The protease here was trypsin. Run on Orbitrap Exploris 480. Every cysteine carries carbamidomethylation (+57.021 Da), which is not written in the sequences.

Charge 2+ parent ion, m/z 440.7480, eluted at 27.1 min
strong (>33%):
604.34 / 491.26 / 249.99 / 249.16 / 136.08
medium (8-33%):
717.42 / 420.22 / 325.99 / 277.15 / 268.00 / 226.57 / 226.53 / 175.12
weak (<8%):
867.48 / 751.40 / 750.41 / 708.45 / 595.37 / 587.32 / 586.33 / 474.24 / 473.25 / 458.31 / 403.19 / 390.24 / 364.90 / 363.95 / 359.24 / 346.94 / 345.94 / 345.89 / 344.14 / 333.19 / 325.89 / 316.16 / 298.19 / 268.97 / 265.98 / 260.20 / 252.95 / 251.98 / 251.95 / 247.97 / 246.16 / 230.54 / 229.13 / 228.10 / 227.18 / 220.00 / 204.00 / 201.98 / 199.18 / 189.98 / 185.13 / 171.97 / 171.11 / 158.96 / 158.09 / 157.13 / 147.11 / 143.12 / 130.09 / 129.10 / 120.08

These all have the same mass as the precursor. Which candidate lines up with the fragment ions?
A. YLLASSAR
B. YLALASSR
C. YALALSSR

A, YLLASSAR. Compare the matched b and y ions: 9 for A, 5 for B and 2 for C.

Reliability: confident, 99%
Peak labels: {"175.12": "y1", "246.16": "y2", "333.19": "y3", "420.22": "y4", "491.26": "y5", "604.34": "y6", "717.42": "y7", "277.15": "b2", "390.24": "b3", "158.09": "y1-NH3", "229.13": "y2-NH3", "316.16": "y3-NH3", "403.19": "y4-NH3", "473.25": "y5-H2O", "474.24": "y5-NH3", "586.33": "y6-H2O", "587.32": "y6-NH3", "249.16": "a2", "157.13": "int(LA-CO)", "185.13": "int(LA)", "199.18": "int(LL-CO)", "227.18": "int(LL)", "136.08": "imm. Y"}